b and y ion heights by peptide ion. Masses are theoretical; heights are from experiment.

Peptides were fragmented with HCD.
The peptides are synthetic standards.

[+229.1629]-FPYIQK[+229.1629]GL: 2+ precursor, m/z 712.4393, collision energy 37
mz:377.239 ab:100 "b1"
mz:474.291 ab:4 "b2"
mz:524.324 ab:11 "y7^2+"
mz:546.381 ab:22 "y3"
mz:618.381 ab:9 "b6^2+"
mz:637.355 ab:18 "b3"
mz:646.892 ab:27 "b7^2+"
mz:674.440 ab:38 "y4"
mz:750.439 ab:16 "b4"
mz:787.524 ab:22 "y5"
mz:878.497 ab:9 "b5"
mz:950.587 ab:11 "y6"
mz:1047.640 ab:83 "y7"

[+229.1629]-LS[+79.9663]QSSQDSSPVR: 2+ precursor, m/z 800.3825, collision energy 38
mz:175.119 ab:49 "y1"
mz:274.187 ab:2 "y2"
mz:343.254 ab:40 "b1"
mz:371.240 ab:18 "y3"
mz:458.272 ab:10 "y4"
mz:510.253 ab:2 "b2"
mz:545.304 ab:100 "y5"
mz:660.331 ab:5 "y6"
mz:788.390 ab:3 "y7"
mz:875.422 ab:5 "y8"
mz:962.454 ab:7 "y9"
mz:1055.461 ab:3 "b7"
mz:1090.512 ab:6 "y10"

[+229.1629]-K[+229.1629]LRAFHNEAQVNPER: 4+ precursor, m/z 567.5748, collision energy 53
mz:175.119 ab:100 "y1"
mz:286.209 ab:6 "b3^3+"
mz:294.218 ab:10 "b1^2+"
mz:304.162 ab:8 "y2"
mz:309.888 ab:3 "b4^3+"
mz:350.760 ab:5 "b2^2+"
mz:401.214 ab:30 "y3"
mz:404.597 ab:11 "b6^3+"
mz:428.810 ab:13 "b3^2+"
mz:442.612 ab:13 "b7^3+"
mz:464.329 ab:6 "b4^2+"
mz:485.626 ab:4 "b8^3+"
mz:515.257 ab:16 "y4"
mz:537.863 ab:15 "b5^2+"
mz:587.428 ab:8 "b1"
mz:606.393 ab:16 "b6^2+"
mz:614.326 ab:14 "y5"
mz:663.414 ab:8 "b7^2+"
mz:727.935 ab:3 "b8^2+"
mz:742.384 ab:4 "y6"
mz:813.421 ab:5 "y7"

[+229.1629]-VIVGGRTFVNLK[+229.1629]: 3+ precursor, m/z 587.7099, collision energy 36
mz:329.239 ab:58 "b1"
mz:376.276 ab:62 "y1"
mz:406.271 ab:31 "b6^2+"
mz:442.323 ab:35 "b2"
mz:456.795 ab:6 "b7^2+"
mz:489.360 ab:33 "y2"
mz:530.329 ab:6 "b8^2+"
mz:541.391 ab:27 "b3"
mz:553.848 ab:2 "y7^2+"
mz:579.863 ab:6 "b9^2+"
mz:598.413 ab:10 "b4"
mz:603.403 ab:73 "y3"
mz:610.869 ab:23 "y9^2+"
mz:636.885 ab:23 "b10^2+"
mz:655.434 ab:12 "b5"
mz:660.404 ab:44 "y10^2+"
mz:693.427 ab:8 "b11^2+"
mz:702.471 ab:40 "y4"
mz:716.945 ab:100 "y11^2+"
mz:849.540 ab:23 "y5"
mz:950.587 ab:25 "y6"
mz:1220.731 ab:4 "y9"
mz:1272.763 ab:4 "b10"
mz:1319.800 ab:4 "y10"
mz:1385.847 ab:2 "b11"
mz:1432.884 ab:2 "y11"

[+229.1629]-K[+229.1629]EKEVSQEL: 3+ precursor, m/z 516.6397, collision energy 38
mz:132.102 ab:18 "y1"
mz:261.145 ab:3 "y2"
mz:389.203 ab:1 "y3"
mz:422.786 ab:23 "b3^2+"
mz:487.308 ab:100 "b4^2+"
mz:536.842 ab:53 "b5^2+"
mz:580.358 ab:37 "b6^2+"
mz:644.387 ab:39 "b7^2+"
mz:708.909 ab:21 "b8^2+"